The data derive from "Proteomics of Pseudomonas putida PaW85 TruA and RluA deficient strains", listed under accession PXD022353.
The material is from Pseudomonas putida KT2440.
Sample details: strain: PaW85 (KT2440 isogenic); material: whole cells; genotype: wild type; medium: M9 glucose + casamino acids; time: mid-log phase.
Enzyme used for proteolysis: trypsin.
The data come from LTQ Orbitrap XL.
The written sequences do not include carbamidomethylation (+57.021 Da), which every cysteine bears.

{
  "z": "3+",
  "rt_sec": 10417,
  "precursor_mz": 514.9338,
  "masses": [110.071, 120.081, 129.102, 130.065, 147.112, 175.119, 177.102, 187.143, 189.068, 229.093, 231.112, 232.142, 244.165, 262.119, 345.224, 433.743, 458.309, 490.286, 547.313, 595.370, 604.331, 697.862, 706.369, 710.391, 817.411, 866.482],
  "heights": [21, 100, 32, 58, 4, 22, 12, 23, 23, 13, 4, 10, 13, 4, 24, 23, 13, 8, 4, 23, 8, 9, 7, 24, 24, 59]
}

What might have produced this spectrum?
MGFNNLGVDHLLGR
Confidence in the match: confident

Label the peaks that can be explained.
mz,ion
175.119,y1
232.142,y2
345.224,y3
458.309,y4
595.370,y5
710.391,y6
866.482,y8
433.743,y8++
490.286,y9++
547.313,y10++
604.331,y11++
706.369,y13++
189.068,b2
697.862,y13-NH3++
229.093,int(NN)
262.119,int(FN)
110.071,H immonium
120.081,F immonium

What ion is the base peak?
Peak at m/z 120.081, assigned F immonium: the immonium ion of phenylalanine.

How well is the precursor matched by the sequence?
We calculate m/z 514.9330, so the error is +1.5 ppm.